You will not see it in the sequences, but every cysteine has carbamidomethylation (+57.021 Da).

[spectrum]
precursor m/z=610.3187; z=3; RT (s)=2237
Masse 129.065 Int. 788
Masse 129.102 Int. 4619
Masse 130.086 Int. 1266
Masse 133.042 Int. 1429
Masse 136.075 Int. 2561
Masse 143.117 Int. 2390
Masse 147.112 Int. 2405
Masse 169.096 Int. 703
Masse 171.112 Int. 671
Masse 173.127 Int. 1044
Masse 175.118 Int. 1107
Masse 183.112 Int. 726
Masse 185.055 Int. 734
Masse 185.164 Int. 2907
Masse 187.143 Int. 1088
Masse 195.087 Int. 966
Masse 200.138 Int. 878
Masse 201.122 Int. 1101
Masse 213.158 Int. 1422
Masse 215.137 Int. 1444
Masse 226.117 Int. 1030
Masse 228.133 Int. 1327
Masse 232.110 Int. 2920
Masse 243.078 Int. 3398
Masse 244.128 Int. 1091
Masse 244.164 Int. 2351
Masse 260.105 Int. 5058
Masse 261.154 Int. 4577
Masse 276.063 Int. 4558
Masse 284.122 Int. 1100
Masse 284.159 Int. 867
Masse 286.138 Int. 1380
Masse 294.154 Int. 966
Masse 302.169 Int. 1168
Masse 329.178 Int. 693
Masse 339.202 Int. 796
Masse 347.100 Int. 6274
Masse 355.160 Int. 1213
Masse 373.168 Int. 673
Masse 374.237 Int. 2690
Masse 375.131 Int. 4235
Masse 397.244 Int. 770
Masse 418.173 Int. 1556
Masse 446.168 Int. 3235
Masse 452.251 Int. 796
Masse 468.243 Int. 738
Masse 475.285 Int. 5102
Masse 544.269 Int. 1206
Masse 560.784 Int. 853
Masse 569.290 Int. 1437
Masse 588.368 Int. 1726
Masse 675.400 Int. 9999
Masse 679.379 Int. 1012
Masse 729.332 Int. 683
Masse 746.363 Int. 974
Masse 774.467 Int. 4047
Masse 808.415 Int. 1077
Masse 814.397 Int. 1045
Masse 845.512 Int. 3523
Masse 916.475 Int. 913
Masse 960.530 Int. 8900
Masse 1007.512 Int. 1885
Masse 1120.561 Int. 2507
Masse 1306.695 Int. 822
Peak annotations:
ion	m/z
y1 +K	147.112
y2 +P	244.164
y4(2+) +QD	244.128
y5 +G	544.269
y8 +GNV	814.397
b6	746.363
b8 +VA	916.475
y1-H2O	129.102
y1-NH3	130.086
b6-NH3	729.332
imm. C(cam)	133.042
Match: KVMCLNVAVGNVGQDPK
Estimated confidence: fairly confident, 90%
Calculated monoisotopic mass: 1827.9335 Da | Precursor mass error: +0.4 ppm | Intensity explained: 13% | Bonds covered: 7 of 16 | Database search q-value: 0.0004 | Source protein: Ribosomal protein (PTTT1_LOCUS25626, A0A8J9X2Z5) | Location: 172-188 | Taxon: Phaeodactylum tricornutum

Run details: The analysed material came from Phaeodactylum tricornutum. Conditions of this sample: material: cells. Cleavage enzyme: trypsin. Spectra from Q Exactive Plus.